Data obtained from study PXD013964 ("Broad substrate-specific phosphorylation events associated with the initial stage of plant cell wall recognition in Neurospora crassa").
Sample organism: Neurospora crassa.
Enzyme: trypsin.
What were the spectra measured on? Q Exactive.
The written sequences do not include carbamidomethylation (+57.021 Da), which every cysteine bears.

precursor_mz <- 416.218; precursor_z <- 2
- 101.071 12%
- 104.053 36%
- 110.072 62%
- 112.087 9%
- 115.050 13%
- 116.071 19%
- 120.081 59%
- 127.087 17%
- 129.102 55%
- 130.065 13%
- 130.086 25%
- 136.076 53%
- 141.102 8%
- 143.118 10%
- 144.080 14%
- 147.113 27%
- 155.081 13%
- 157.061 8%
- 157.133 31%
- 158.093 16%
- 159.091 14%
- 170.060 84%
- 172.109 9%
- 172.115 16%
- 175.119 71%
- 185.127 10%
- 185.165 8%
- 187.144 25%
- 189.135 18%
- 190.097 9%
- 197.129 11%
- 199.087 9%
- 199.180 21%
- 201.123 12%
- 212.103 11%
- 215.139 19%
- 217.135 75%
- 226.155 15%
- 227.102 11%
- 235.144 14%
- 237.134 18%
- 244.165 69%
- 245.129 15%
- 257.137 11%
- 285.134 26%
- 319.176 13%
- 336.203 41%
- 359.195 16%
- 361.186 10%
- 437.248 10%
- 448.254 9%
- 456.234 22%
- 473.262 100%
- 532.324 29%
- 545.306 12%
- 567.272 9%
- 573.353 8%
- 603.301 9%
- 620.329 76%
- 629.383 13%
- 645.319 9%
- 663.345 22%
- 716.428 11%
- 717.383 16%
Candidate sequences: {"MLDLDPK": "secure"}
Mods: none | Chemical formula: C36H62N8O12S | Explained intensity: 22% | Observed mass: 830.421 Da | Order not fixed by the main ion series: M1-L2, D3-L4
Marked peaks:
- 101.071 12% = ?
- 104.053 36% = immonium M
- 110.072 62% = ?
- 112.087 9% = ?
- 115.050 13% = ?
- 116.071 19% = ?
- 120.081 59% = ?
- 127.087 17% = ?
- 129.102 55% = y1-H2O
- 130.065 13% = ?
- 130.086 25% = y1-NH3
- 136.076 53% = ?
- 141.102 8% = ?
- 143.118 10% = ?
- 144.080 14% = ?
- 147.113 27% = y1
- 155.081 13% = ?
- 157.061 8% = ?
- 157.133 31% = ?
- 158.093 16% = ?
- 159.091 14% = ?
- 170.060 84% = ?
- 172.109 9% = ?
- 172.115 16% = ?
- 175.119 71% = ?
- 185.127 10% = ?
- 185.165 8% = ?
- 187.144 25% = ?
- 189.135 18% = ?
- 190.097 9% = ?
- 197.129 11% = ?
- 199.087 9% = ?
- 199.180 21% = ?
- 201.123 12% = ?
- 212.103 11% = ?
- 215.139 19% = ?
- 217.135 75% = a2
- 226.155 15% = y2-H2O
- 227.102 11% = ?
- 235.144 14% = ?
- 237.134 18% = ?
- 244.165 69% = y2
- 245.129 15% = b2
- 257.137 11% = ?
- 285.134 26% = ?
- 319.176 13% = ?
- 336.203 41% = ?
- 359.195 16% = y3
- 361.186 10% = ?
- 437.248 10% = ?
- 448.254 9% = ?
- 456.234 22% = ?
- 473.262 100% = ?
- 532.324 29% = ?
- 545.306 12% = ?
- 567.272 9% = ?
- 573.353 8% = ?
- 603.301 9% = ?
- 620.329 76% = ?
- 629.383 13% = ?
- 645.319 9% = ?
- 663.345 22% = ?
- 716.428 11% = ?
- 717.383 16% = ?